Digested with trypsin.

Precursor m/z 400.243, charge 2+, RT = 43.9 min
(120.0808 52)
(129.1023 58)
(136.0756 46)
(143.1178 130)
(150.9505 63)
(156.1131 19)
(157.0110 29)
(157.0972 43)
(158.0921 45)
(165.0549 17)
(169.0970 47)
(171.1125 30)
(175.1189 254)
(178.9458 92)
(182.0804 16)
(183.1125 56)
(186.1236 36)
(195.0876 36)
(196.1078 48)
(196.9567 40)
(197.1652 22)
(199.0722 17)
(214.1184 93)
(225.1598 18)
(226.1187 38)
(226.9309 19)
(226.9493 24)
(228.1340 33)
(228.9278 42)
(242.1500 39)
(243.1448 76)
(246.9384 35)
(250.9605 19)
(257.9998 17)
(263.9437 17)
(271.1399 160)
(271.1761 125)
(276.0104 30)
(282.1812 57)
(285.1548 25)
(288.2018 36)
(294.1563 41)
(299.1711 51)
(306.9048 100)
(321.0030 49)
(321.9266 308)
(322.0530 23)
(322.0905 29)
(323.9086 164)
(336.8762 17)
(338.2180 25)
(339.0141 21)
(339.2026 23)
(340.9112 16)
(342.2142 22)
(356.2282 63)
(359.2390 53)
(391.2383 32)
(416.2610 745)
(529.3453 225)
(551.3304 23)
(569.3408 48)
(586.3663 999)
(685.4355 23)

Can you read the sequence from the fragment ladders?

Charge 2+ and m/z 400.243 put the neutral mass of the precursor at 798.471 Da.

With water plus a proton (19.018) as the starting point, the y ladder from the C-terminus reads:
y1 175.1189: +156.1011 = R
y2 288.2018: +113.0829 = L/I
y3 359.2390: +71.0372 = A
y4 416.2610: +57.0220 = G
y5 529.3453: +113.0843 = L/I
y6 586.3663: +57.0210 = G
y7 685.4355: +99.0692 = V
From: last y ion; to: whole peptide (MH+); difference: 114.04 = possibly N, or G + G

Reading from the N-terminal end, the b series starts at a proton (1.007):
b? 214.1184: +213.1111 = a gap, perhaps G + R, or N + V
b? 271.1399: +57.0215 = G

Together the steps give [114.04]VGLGALR, with each open stretch written as its mass. L = Leu or Ile.

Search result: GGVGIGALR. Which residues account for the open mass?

Gap 114.04 -> GG (114.043)
Peptide mass: 798.471 Da (calculated).

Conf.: 0.99
Marked peaks: 175.1189: y1+, 288.2018: y2+, 359.2390: y3+, 416.2610: y4+, 529.3453: y5+, 586.3663: y6+, 685.4355: y7+, 214.1184: b3+, 271.1399: b4+, 158.0921: y1-NH3+, 271.1761: y2-NH3+, 342.2142: y3-NH3+, 569.3408: y6-NH3+, 196.1078: b3-H2O+, 186.1236: a3+, 243.1448: a4+, 391.2383: p-H2O++, 129.1023: int GV-CO, 143.1178: int GI-CO, 157.0972: int GV, 171.1125: int GI, 228.1340: int GIG, 242.1500: int IGA, 299.1711: int GIGA